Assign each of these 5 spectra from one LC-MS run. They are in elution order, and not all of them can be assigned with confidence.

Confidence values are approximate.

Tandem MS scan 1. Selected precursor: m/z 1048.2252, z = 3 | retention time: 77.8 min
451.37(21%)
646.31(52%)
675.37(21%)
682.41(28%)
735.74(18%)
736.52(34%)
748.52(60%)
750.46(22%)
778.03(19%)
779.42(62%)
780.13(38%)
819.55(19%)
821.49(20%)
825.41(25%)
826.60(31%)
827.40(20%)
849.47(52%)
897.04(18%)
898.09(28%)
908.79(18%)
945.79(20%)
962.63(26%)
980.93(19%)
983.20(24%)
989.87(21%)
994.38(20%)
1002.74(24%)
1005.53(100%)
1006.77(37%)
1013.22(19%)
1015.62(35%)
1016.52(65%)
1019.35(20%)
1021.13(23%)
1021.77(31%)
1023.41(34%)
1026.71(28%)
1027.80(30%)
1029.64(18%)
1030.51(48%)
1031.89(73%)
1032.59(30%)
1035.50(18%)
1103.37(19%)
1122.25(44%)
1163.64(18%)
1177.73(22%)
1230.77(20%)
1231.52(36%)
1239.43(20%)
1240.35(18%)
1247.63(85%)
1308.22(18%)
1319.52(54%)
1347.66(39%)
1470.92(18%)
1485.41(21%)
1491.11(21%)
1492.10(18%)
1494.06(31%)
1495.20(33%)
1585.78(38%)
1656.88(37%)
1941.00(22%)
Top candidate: [+304.2071]-FEEDIINSMSN[+0.9840]SPATSK[+304.2071]PPVTLR 60%; alternatively [+304.2071]-FEEDIIN[+0.9840]SMSNSPATSK[+304.2071]PPVTLR 10%
Assignments (first sequence):
451.37(21%) "?"
646.31(52%) "?"
675.37(21%) "?"
682.41(28%) "y6"
735.74(18%) "?"
736.52(34%) "?"
748.52(60%) "?"
750.46(22%) "?"
778.03(19%) "?"
779.42(62%) "y12^2"
780.13(38%) "?"
819.55(19%) "?"
821.49(20%) "?"
825.41(25%) "b4"
826.60(31%) "?"
827.40(20%) "?"
849.47(52%) "?"
897.04(18%) "?"
898.09(28%) "y22^3"
908.79(18%) "?"
945.79(20%) "y15^2"
962.63(26%) "b15-H2O^2"
980.93(19%) "?"
983.20(24%) "?"
989.87(21%) "y16^2"
994.38(20%) "?"
1002.74(24%) "?"
1005.53(100%) "?"
1006.77(37%) "?"
1013.22(19%) "?"
1015.62(35%) "?"
1016.52(65%) "?"
1019.35(20%) "?"
1021.13(23%) "?"
1021.77(31%) "?"
1023.41(34%) "?"
1026.71(28%) "?"
1027.80(30%) "?"
1029.64(18%) "?"
1030.51(48%) "?"
1031.89(73%) "?"
1032.59(30%) "?"
1035.50(18%) "?"
1103.37(19%) "y18^2"
1122.25(44%) "?"
1163.64(18%) "?"
1177.73(22%) "?"
1230.77(20%) "?"
1231.52(36%) "b17^2"
1239.43(20%) "?"
1240.35(18%) "?"
1247.63(85%) "?"
1308.22(18%) "?"
1319.52(54%) "?"
1347.66(39%) "?"
1470.92(18%) "y11"
1485.41(21%) "?"
1491.11(21%) "?"
1492.10(18%) "?"
1494.06(31%) "?"
1495.20(33%) "?"
1585.78(38%) "b11"
1656.88(37%) "?"
1941.00(22%) "?"

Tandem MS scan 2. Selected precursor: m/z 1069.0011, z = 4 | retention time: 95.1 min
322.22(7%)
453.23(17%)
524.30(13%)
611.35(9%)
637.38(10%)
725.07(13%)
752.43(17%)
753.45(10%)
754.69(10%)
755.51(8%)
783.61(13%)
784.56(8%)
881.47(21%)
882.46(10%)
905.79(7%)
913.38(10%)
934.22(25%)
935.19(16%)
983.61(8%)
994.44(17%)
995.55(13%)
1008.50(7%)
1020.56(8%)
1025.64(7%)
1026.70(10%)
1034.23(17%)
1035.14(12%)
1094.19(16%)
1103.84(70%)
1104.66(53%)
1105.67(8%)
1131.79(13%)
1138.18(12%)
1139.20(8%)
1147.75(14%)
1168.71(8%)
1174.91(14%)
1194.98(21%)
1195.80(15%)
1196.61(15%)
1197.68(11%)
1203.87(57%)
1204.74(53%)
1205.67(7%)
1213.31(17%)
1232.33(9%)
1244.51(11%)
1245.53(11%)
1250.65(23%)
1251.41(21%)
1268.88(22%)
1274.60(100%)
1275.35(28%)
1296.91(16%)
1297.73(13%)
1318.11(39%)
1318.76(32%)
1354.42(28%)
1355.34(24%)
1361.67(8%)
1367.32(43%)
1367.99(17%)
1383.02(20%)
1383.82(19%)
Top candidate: [+304.2071]-MAAISESNINLC[+57.0215]GSHC[+57.0215]GVSIGEDGPSQMALEDLAMFR with an M+1 precursor 70%; alternatively [+304.2071]-MAAISESNIN[+0.9840]LC[+57.0215]GSHC[+57.0215]GVSIGEDGPSQMALEDLAMFR 10%
Assignments (first sequence):
322.22(7%) "y2"
453.23(17%) "y3"
524.30(13%) "y4"
611.35(9%) "?"
637.38(10%) "y5"
725.07(13%) "?"
752.43(17%) "y6"
753.45(10%) "y6 isotope"
754.69(10%) "?"
755.51(8%) "?"
783.61(13%) "y14^2"
784.56(8%) "?"
881.47(21%) "y7"
882.46(10%) "y7 isotope"
905.79(7%) "y16^2"
913.38(10%) "?"
934.22(25%) "?"
935.19(16%) "?"
983.61(8%) "?"
994.44(17%) "y8 or b7"
995.55(13%) "?"
1008.50(7%) "?"
1020.56(8%) "?"
1025.64(7%) "?"
1026.70(10%) "?"
1034.23(17%) "y19^2"
1035.14(12%) "?"
1094.19(16%) "?"
1103.84(70%) "b18^2"
1104.66(53%) "?"
1105.67(8%) "?"
1131.79(13%) "?"
1138.18(12%) "b19-H2O^2"
1139.20(8%) "?"
1147.75(14%) "?"
1168.71(8%) "?"
1174.91(14%) "?"
1194.98(21%) "?"
1195.80(15%) "?"
1196.61(15%) "y10"
1197.68(11%) "y10 isotope"
1203.87(57%) "b20^2"
1204.74(53%) "?"
1205.67(7%) "?"
1213.31(17%) "?"
1232.33(9%) "b21^2 or y34^3"
1244.51(11%) "?"
1245.53(11%) "?"
1250.65(23%) "?"
1251.41(21%) "?"
1268.88(22%) "?"
1274.60(100%) "?"
1275.35(28%) "?"
1296.91(16%) "b22^2"
1297.73(13%) "?"
1318.11(39%) "?"
1318.76(32%) "b10-NH3"
1354.42(28%) "b23^2"
1355.34(24%) "?"
1361.67(8%) "?"
1367.32(43%) "?"
1367.99(17%) "?"
1383.02(20%) "?"
1383.82(19%) "?"

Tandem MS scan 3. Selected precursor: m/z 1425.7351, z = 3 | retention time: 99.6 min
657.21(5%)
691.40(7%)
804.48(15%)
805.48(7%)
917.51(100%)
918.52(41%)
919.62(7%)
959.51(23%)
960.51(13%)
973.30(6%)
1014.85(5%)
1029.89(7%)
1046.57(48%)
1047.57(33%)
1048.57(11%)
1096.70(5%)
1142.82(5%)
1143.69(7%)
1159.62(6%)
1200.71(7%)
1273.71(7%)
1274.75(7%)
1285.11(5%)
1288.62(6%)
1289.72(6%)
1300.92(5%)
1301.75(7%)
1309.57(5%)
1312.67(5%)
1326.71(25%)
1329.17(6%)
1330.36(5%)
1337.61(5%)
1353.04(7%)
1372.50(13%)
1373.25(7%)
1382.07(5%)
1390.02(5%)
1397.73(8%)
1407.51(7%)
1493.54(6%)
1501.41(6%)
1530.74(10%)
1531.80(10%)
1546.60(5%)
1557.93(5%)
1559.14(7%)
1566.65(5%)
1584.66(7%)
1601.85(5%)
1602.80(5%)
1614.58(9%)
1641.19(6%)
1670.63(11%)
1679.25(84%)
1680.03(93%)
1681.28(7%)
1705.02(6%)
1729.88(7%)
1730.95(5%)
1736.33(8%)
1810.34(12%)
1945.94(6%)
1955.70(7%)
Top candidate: [+304.2071]-EEQLIPQMGVTSSGLNQVLSQQANQEISPLDSMIQR with an M+2 precursor 45%; alternatively [+304.2071]-EEQLIPQMGVTSSGLNQVLSQQAN[+0.9840]QEISPLDSMIQR with an M+1 precursor 15%; alternatively [+304.2071]-EEQLIPQMGVTSSGLNQVLSQQANQ[+0.9840]EISPLDSMIQR with an M+1 precursor 10%; alternatively [+304.2071]-EEQLIPQMGVTSSGLNQVLSQ[+0.9840]QANQEISPLDSMIQR with an M+1 precursor 5%
Assignments (first sequence):
657.21(5%) "?"
691.40(7%) "b3"
804.48(15%) "b4"
805.48(7%) "b4 isotope"
917.51(100%) "b5"
918.52(41%) "b5 isotope"
919.62(7%) "?"
959.51(23%) "y8"
960.51(13%) "y8 isotope"
973.30(6%) "?"
1014.85(5%) "?"
1029.89(7%) "?"
1046.57(48%) "y9"
1047.57(33%) "y9 isotope"
1048.57(11%) "?"
1096.70(5%) "?"
1142.82(5%) "?"
1143.69(7%) "?"
1159.62(6%) "y10"
1200.71(7%) "?"
1273.71(7%) "b8"
1274.75(7%) "b8 isotope"
1285.11(5%) "y23^2"
1288.62(6%) "y11"
1289.72(6%) "y11 isotope"
1300.92(5%) "?"
1301.75(7%) "?"
1309.57(5%) "?"
1312.67(5%) "b9-H2O"
1326.71(25%) "?"
1329.17(6%) "?"
1330.36(5%) "?"
1337.61(5%) "?"
1353.04(7%) "?"
1372.50(13%) "y25^2 or b23^2"
1373.25(7%) "?"
1382.07(5%) "?"
1390.02(5%) "?"
1397.73(8%) "?"
1407.51(7%) "?"
1493.54(6%) "?"
1501.41(6%) "?"
1530.74(10%) "y13"
1531.80(10%) "y13 isotope"
1546.60(5%) "?"
1557.93(5%) "?"
1559.14(7%) "?"
1566.65(5%) "?"
1584.66(7%) "?"
1601.85(5%) "y14"
1602.80(5%) "y14 isotope"
1614.58(9%) "b27^2"
1641.19(6%) "?"
1670.63(11%) "y31-NH3^2"
1679.25(84%) "y31^2"
1680.03(93%) "?"
1681.28(7%) "?"
1705.02(6%) "b13"
1729.88(7%) "y15"
1730.95(5%) "y15 isotope"
1736.33(8%) "?"
1810.34(12%) "?"
1945.94(6%) "?"
1955.70(7%) "?"

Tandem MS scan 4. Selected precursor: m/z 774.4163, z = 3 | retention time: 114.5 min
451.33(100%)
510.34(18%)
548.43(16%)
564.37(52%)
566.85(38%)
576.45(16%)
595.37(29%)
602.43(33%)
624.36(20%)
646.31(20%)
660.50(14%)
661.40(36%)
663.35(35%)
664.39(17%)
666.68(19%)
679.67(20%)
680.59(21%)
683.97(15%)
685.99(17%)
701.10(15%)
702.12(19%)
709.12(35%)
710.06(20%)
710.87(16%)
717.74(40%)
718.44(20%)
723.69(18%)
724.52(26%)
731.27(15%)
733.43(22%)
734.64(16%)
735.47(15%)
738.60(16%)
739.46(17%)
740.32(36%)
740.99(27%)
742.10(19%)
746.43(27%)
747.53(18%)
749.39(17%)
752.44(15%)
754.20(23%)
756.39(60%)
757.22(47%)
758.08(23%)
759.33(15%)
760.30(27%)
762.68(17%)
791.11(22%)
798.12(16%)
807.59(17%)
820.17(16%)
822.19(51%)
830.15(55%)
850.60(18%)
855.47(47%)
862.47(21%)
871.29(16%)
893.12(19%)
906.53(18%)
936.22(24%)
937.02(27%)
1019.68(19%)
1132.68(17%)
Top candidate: [+304.2071]-LELMDIIAENVLSEDR[+0.9840]R 30%; alternatively [+304.2071]-LELMDIIAENVLSEDRR[+0.9840] 5%
Assignments (first sequence):
451.33(100%) "?"
510.34(18%) "?"
548.43(16%) "?"
564.37(52%) "?"
566.85(38%) "?"
576.45(16%) "y4"
595.37(29%) "y10^2"
602.43(33%) "b8^2"
624.36(20%) "?"
646.31(20%) "y5-NH3"
660.50(14%) "b3"
661.40(36%) "?"
663.35(35%) "y5"
664.39(17%) "y5 isotope"
666.68(19%) "?"
679.67(20%) "?"
680.59(21%) "?"
683.97(15%) "?"
685.99(17%) "?"
701.10(15%) "?"
702.12(19%) "?"
709.12(35%) "?"
710.06(20%) "?"
710.87(16%) "?"
717.74(40%) "?"
718.44(20%) "?"
723.69(18%) "?"
724.52(26%) "?"
731.27(15%) "?"
733.43(22%) "?"
734.64(16%) "?"
735.47(15%) "?"
738.60(16%) "?"
739.46(17%) "?"
740.32(36%) "?"
740.99(27%) "?"
742.10(19%) "?"
746.43(27%) "?"
747.53(18%) "?"
749.39(17%) "?"
752.44(15%) "?"
754.20(23%) "?"
756.39(60%) "?"
757.22(47%) "?"
758.08(23%) "?"
759.33(15%) "?"
760.30(27%) "?"
762.68(17%) "?"
791.11(22%) "?"
798.12(16%) "?"
807.59(17%) "?"
820.17(16%) "?"
822.19(51%) "?"
830.15(55%) "b12^2"
850.60(18%) "?"
855.47(47%) "?"
862.47(21%) "?"
871.29(16%) "?"
893.12(19%) "?"
906.53(18%) "b5"
936.22(24%) "?"
937.02(27%) "?"
1019.68(19%) "b6"
1132.68(17%) "b7"

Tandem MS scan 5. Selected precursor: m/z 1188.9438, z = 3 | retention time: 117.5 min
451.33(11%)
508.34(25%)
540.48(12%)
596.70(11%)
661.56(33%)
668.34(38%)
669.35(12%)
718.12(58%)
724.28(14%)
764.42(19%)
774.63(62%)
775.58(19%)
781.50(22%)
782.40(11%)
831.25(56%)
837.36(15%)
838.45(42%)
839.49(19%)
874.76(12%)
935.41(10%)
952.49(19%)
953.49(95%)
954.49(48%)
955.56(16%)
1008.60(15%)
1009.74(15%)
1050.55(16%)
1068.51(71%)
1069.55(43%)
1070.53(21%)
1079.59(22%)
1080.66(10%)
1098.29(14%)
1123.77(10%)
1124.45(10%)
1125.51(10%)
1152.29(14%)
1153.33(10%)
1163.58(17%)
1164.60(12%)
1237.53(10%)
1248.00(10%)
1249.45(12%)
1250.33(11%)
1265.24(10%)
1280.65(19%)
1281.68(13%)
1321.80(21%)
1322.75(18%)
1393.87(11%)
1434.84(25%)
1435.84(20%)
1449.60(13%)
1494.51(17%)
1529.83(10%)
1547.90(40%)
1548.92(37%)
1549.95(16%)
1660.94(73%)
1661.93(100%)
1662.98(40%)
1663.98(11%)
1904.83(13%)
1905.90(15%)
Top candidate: [+304.2071]-VADSSPFALELLISDDC[+57.0215]FVLDN[+0.9840]GLC[+57.0215]GK[+304.2071] 95%
Calculated mass: 3563.8025 Da | Source protein: Macrophage-capping protein (CAPG, P40121) | Protein positions: 266-292
Assignments:
451.33(11%) "y1"
508.34(25%) "y2"
540.48(12%) "b8^2"
596.70(11%) "?"
661.56(33%) "b10^2"
668.34(38%) "y3"
669.35(12%) "y3 isotope"
718.12(58%) "b11^2"
724.28(14%) "?"
764.42(19%) "b5"
774.63(62%) "b12^2"
775.58(19%) "?"
781.50(22%) "y4"
782.40(11%) "y4 isotope"
831.25(56%) "b13^2"
837.36(15%) "?"
838.45(42%) "y5"
839.49(19%) "y5 isotope"
874.76(12%) "b14^2"
935.41(10%) "y6-H2O"
952.49(19%) "?"
953.49(95%) "y6"
954.49(48%) "y6 isotope"
955.56(16%) "?"
1008.60(15%) "b7"
1009.74(15%) "?"
1050.55(16%) "y7-H2O"
1068.51(71%) "y7"
1069.55(43%) "?"
1070.53(21%) "?"
1079.59(22%) "b8"
1080.66(10%) "b8 isotope"
1098.29(14%) "?"
1123.77(10%) "?"
1124.45(10%) "?"
1125.51(10%) "?"
1152.29(14%) "?"
1153.33(10%) "?"
1163.58(17%) "y8-H2O"
1164.60(12%) "?"
1237.53(10%) "?"
1248.00(10%) "?"
1249.45(12%) "b20^2"
1250.33(11%) "?"
1265.24(10%) "?"
1280.65(19%) "y9"
1281.68(13%) "y9 isotope"
1321.80(21%) "b10"
1322.75(18%) "b10 isotope"
1393.87(11%) "?"
1434.84(25%) "b11"
1435.84(20%) "b11 isotope"
1449.60(13%) "b24^2"
1494.51(17%) "?"
1529.83(10%) "?"
1547.90(40%) "b12"
1548.92(37%) "b12 isotope"
1549.95(16%) "?"
1660.94(73%) "b13"
1661.93(100%) "?"
1662.98(40%) "?"
1663.98(11%) "?"
1904.83(13%) "y14"
1905.90(15%) "y14 isotope"

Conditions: The material is from Homo sapiens. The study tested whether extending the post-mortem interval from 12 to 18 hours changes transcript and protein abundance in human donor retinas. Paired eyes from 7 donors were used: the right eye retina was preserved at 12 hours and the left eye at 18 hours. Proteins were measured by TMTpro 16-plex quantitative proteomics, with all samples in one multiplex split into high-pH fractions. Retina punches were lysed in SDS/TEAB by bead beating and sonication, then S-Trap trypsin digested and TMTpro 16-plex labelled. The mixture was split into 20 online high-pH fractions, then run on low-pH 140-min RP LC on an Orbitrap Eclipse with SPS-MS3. Protease used: trypsin. Fragmentation was carried out by CID, with Orbitrap Eclipse as the instrument. Fragment m/z values are accurate only to about 0.5.